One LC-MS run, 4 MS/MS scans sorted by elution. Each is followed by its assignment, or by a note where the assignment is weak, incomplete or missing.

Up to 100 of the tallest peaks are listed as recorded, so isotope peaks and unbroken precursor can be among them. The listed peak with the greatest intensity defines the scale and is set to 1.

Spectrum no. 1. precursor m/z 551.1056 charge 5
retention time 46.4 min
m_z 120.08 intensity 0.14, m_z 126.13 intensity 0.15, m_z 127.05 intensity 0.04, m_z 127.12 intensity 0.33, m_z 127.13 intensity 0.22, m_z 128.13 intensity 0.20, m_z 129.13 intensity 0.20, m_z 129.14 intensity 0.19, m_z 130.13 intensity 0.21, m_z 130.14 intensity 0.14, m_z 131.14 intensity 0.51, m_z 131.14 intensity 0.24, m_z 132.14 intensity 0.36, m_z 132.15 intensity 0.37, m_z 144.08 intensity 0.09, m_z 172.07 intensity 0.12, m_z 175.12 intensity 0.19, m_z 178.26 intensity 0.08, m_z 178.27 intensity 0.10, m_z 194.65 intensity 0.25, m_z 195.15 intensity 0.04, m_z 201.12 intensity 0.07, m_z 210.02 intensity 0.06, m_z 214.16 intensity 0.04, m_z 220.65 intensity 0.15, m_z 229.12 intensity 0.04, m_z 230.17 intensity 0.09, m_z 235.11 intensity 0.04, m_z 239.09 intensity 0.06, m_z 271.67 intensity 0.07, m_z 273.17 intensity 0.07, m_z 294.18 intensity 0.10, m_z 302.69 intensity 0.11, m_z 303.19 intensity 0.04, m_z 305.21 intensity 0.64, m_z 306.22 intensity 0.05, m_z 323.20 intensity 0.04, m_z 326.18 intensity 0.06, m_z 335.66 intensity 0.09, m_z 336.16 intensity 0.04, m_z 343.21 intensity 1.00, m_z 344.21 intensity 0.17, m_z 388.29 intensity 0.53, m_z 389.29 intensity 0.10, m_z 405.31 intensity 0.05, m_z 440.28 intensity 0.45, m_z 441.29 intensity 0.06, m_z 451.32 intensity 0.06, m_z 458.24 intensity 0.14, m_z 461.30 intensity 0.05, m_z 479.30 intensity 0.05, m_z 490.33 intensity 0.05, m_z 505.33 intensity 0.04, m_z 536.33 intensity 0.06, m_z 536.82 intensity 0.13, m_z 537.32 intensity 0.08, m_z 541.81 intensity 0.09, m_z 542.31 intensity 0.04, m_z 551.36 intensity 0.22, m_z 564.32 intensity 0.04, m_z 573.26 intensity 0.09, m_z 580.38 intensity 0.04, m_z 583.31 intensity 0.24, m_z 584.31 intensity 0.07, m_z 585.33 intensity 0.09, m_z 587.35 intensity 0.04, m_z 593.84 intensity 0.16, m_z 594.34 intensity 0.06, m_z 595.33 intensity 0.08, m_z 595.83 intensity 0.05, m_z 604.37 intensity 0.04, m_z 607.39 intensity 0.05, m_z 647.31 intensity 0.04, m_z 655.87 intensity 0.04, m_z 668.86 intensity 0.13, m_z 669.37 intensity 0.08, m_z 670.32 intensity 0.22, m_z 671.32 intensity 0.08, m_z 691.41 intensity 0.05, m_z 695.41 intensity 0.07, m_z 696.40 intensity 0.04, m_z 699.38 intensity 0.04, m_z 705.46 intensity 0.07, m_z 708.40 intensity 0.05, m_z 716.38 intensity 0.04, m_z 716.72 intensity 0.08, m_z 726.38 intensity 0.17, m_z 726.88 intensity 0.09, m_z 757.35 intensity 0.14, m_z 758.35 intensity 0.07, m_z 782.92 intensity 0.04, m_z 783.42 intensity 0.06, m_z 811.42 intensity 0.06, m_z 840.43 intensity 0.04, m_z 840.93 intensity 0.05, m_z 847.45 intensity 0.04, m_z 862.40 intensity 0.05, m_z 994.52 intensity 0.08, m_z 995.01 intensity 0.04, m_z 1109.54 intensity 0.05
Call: (tmtpro)-NGK(tmtpro)YDLDFK(tmtpro)SPDDPAR selected as M+1 98%
What each peak is: y1 +R at 175.12, y3 +PA at 343.21, y4 +D at 458.24, y5 +D at 573.26, y6 +P at 670.32, y6^2 at 335.66, y7 +S at 757.35, y8^2 +K(tmtpro) at 595.33, y9^2 +F at 668.86, y10^2 +D at 726.38, y11^2 +L at 782.92, y12^2 +D at 840.43, b4^2 at 536.33, b5^2 +D at 593.84, y3-17 at 326.18, b5-17^2 at 585.33, b7-17^2 at 699.38, int(DFK(tmtpro)) at 695.41, F immonium at 120.08, whole tag at 305.21, tag reporter at 126.13, tag reporter at 127.12, tag reporter at 127.13, tag reporter at 128.13, tag reporter at 129.13, tag reporter at 129.14, tag reporter at 130.13, tag reporter at 130.14, tag reporter at 131.14, tag reporter at 131.14, tag reporter at 132.14, tag reporter at 132.15, whole tag+i at 306.22, y6^2+i at 336.16, y3+i at 344.21, b5^2+i at 594.34, y8^2+i at 595.83, y9^2+i at 669.37, y6+i at 671.32, y10^2+i at 726.88, y7+i at 758.35, y11^2+i at 783.42, y12^2+i at 840.93

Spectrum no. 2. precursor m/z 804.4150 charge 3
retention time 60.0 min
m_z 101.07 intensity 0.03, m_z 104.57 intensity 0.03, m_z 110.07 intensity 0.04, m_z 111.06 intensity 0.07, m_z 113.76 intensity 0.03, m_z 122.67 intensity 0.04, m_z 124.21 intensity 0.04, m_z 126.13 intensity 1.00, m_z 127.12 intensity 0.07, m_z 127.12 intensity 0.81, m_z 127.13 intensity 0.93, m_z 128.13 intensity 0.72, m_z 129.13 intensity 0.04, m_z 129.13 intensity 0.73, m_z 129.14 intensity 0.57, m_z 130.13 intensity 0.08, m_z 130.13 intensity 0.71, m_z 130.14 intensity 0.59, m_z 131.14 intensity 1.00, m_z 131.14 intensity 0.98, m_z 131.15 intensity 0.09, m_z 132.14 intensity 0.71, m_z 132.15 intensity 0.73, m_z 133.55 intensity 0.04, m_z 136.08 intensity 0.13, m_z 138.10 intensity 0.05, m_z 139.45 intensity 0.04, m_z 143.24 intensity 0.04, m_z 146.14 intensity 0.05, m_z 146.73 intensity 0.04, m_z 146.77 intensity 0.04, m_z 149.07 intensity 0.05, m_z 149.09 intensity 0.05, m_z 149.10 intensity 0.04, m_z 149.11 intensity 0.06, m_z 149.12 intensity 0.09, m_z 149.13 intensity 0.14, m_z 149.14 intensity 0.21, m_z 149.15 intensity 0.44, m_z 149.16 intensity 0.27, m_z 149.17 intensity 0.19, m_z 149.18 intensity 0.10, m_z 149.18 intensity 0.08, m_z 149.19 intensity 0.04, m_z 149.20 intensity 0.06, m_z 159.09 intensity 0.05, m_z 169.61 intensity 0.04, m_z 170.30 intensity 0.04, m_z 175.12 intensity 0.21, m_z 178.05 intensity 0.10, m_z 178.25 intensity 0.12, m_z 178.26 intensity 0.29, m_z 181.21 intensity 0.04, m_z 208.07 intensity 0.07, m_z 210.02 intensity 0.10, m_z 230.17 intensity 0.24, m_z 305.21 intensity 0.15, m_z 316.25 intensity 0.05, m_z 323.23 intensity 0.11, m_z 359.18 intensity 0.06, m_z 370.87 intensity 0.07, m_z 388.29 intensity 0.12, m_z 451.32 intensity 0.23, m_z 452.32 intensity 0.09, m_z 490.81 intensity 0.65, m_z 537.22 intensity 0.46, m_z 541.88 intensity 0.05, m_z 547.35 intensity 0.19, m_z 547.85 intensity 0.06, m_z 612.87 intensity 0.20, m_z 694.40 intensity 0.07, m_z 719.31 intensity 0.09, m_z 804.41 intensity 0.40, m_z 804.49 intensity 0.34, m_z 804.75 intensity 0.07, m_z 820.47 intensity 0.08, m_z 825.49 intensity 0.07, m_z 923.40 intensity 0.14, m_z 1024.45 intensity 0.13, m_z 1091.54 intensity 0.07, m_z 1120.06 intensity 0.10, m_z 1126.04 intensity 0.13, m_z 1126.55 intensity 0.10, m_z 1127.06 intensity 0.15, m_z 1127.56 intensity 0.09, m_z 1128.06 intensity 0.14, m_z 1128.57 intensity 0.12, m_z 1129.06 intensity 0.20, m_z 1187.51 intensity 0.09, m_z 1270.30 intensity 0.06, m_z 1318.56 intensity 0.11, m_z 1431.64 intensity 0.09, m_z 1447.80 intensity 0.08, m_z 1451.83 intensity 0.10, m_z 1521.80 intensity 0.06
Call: (tmtpro)-K(tmtpro)GADIMYTGTLDC(cam)W(ox)R 90%
What each peak is: y1 +R at 175.12, y3 +C(cam)W(ox) at 537.22, y7 at 923.40, y8 +T at 1024.45, y9 +Y at 1187.51, y10 +M at 1318.56, y11 +I at 1431.64, b4^2 at 490.81, b5^2 +I at 547.35, b6^2 +M at 612.87, b7^2 +Y at 694.40, y2-18 at 359.18, Y immonium at 136.08, W immonium at 159.09, whole tag at 305.21, tag reporter at 126.13, tag reporter at 127.12, tag reporter at 127.12, tag reporter at 127.13, tag reporter at 128.13, tag reporter at 129.13, tag reporter at 129.13, tag reporter at 129.14, tag reporter at 130.13, tag reporter at 130.13, tag reporter at 130.14, tag reporter at 131.14, tag reporter at 131.14, tag reporter at 131.15, tag reporter at 132.14, tag reporter at 132.15, b5^2+i at 547.85

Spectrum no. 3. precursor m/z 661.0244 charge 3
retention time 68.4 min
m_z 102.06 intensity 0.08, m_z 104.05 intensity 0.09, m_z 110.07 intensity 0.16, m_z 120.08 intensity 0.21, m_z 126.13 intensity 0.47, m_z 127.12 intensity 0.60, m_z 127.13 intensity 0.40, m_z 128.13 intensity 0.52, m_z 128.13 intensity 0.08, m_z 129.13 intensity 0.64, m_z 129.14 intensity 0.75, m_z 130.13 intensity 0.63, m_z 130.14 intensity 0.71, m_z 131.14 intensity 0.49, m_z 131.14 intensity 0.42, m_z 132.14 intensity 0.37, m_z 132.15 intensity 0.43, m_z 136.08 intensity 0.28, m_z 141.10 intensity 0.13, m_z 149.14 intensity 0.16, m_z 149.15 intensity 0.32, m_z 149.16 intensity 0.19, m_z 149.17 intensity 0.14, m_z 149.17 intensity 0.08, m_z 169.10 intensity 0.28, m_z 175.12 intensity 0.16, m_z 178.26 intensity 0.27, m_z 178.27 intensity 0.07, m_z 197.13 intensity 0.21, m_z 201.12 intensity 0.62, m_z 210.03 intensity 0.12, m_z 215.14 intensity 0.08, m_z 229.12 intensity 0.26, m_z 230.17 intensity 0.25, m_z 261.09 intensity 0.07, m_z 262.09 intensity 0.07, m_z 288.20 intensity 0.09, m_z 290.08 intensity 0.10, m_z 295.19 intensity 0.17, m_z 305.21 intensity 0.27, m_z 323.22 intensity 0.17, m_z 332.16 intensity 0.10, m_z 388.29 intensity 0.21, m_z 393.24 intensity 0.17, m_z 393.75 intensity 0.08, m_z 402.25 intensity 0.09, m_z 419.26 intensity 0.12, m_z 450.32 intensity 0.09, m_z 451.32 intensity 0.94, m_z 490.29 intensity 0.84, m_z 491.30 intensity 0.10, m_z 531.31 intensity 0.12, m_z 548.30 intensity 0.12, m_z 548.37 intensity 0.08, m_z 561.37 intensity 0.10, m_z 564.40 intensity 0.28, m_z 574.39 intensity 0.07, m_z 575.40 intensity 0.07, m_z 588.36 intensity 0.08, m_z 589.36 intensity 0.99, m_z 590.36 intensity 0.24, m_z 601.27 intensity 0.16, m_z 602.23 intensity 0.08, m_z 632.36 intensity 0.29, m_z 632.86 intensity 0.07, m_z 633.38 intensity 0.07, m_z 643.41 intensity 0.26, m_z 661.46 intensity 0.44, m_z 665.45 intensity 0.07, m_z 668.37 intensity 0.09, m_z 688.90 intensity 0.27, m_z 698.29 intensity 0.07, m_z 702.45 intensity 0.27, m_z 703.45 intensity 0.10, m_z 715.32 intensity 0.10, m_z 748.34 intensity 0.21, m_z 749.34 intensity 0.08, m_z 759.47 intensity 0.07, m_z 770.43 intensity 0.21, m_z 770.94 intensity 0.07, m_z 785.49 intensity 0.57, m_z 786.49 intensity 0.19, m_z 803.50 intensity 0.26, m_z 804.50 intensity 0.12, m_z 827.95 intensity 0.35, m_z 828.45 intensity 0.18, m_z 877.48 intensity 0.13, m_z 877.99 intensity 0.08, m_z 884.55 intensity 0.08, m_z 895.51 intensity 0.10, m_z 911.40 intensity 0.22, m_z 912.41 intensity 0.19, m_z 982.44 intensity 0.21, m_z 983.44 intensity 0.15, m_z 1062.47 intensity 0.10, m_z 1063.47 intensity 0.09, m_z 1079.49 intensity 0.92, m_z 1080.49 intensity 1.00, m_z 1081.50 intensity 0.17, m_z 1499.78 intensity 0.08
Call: (tmtpro)-NAVITVPAYFND(-h2o)SQR 55% or (tmtpro)-NAVITVPAYFNDS(-h2o)QR 30% or something unlisted 15%
Positional isomers that this scan does not fully resolve.
What each peak is, assuming the first: y1 +R at 175.12, y5 at 601.27, y6 +F at 748.34, y7 +Y at 911.40, y8 +A at 982.44, y9 +P at 1079.49, b1 +(tmtpro)-N at 419.26, b2 +A at 490.29, b3 +V at 589.36, b4 +I at 702.45, b5 +T at 803.50, y9-17 at 1062.47, b5-18 at 785.49, b6-18 at 884.55, a3 at 561.37, int(PAY) at 332.16, F immonium at 120.08, Y immonium at 136.08, whole tag at 305.21, tag reporter at 126.13, tag reporter at 127.12, tag reporter at 127.13, tag reporter at 128.13, tag reporter at 128.13, tag reporter at 129.13, tag reporter at 129.14, tag reporter at 130.13, tag reporter at 130.14, tag reporter at 131.14, tag reporter at 131.14, tag reporter at 132.14, tag reporter at 132.15, b2+i at 491.30, b4+i at 703.45, y6+i at 749.34, b5-18+i at 786.49, b5+i at 804.50, y7+i at 912.41, y8+i at 983.44, y9-17+i at 1063.47, y9+i at 1080.49, y9+2i at 1081.50

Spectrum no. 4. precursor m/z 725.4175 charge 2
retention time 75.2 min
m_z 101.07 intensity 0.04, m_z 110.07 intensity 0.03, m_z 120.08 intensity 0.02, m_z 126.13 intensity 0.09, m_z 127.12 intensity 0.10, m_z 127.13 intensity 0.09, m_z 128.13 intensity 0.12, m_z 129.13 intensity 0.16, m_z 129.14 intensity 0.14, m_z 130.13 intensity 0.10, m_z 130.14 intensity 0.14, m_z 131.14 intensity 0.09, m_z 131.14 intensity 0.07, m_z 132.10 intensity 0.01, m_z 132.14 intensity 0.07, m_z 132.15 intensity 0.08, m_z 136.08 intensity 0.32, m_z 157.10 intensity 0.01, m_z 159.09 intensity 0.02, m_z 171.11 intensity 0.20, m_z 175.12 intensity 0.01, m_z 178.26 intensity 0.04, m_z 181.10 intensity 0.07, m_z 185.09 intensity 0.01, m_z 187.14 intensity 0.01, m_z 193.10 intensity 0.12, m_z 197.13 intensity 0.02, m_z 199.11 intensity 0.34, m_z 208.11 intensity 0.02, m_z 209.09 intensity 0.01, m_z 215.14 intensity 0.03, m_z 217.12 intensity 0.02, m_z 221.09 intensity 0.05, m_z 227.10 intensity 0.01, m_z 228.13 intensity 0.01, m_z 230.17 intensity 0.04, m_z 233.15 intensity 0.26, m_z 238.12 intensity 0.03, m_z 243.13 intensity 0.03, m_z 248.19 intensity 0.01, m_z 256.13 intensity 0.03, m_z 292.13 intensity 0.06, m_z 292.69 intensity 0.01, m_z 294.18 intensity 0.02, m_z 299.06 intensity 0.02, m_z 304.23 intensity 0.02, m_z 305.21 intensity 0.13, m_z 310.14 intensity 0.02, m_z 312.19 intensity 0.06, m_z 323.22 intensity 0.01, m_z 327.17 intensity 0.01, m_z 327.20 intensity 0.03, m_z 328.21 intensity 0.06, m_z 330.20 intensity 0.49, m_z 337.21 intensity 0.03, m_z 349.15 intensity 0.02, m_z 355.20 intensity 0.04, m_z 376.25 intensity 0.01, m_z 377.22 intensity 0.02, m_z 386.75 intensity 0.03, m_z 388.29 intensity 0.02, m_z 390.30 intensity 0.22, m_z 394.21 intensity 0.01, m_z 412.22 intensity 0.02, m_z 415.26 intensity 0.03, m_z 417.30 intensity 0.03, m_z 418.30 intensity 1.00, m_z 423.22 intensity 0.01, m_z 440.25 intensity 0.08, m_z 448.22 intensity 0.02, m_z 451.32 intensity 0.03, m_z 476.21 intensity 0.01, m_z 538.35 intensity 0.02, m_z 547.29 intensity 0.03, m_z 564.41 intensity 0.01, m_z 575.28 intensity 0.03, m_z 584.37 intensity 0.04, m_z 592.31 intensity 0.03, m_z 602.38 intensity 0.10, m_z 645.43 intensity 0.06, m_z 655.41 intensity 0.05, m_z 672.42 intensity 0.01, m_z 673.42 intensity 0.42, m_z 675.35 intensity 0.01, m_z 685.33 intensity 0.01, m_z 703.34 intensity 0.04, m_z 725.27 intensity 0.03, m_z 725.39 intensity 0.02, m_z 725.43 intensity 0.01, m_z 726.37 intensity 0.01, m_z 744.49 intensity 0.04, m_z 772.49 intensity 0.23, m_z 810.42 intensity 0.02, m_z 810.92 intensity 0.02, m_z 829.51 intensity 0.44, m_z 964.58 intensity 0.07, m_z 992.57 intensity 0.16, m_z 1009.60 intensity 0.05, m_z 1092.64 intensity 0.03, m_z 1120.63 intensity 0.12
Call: (tmtpro)-IPSAVGYQPTL 99%
What each peak is: y2 +TL at 233.15, y3 +P at 330.20, b1 +(tmtpro)-I at 418.30, b3 +PS at 602.38, b4 +A at 673.42, b5 +V at 772.49, b6 +G at 829.51, b7 +Y at 992.57, b8 +Q at 1120.63, y2-18 at 215.14, y3-18 at 312.19, y4-18 at 440.25, b3-18 at 584.37, b4-18 at 655.41, a1 at 390.30, a4 at 645.43, a5 at 744.49, a7 at 964.58, a8 at 1092.64, int(VG) at 157.10, int(AV) at 171.11, int(PT-18) at 181.10, int(PS) at 185.09, int(GY-28) at 193.10, int(PT) at 199.11, int(GY) at 221.09, int(AVG) at 228.13, int(PSA-18) at 238.12, int(PSA) at 256.13, int(YQ) at 292.13, int(QPT) at 327.17, int(GYQ) at 349.15, int(PSAV) at 355.20, int(PSAVG) at 412.22, int(VGYQ) at 448.22, int(PSAVGY) at 575.28, Q immonium at 101.07, Y immonium at 136.08, whole tag at 305.21, tag reporter at 126.13, tag reporter at 127.12, tag reporter at 127.13, tag reporter at 128.13, tag reporter at 129.13, tag reporter at 129.14, tag reporter at 130.13, tag reporter at 130.14, tag reporter at 131.14, tag reporter at 131.14, tag reporter at 132.14, tag reporter at 132.15

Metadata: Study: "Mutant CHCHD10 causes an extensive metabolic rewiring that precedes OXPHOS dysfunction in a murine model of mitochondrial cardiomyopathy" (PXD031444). Origin (species): Mus musculus. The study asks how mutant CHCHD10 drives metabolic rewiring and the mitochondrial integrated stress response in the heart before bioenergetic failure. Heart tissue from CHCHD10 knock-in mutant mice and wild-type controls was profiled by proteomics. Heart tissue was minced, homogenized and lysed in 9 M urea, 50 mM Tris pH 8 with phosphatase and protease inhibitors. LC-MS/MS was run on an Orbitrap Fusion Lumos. Experimental condition: material: heart. Digestion of the proteins employed trypsin. Mass spectrometer: Orbitrap Fusion Lumos. Fragmentation method: HCD.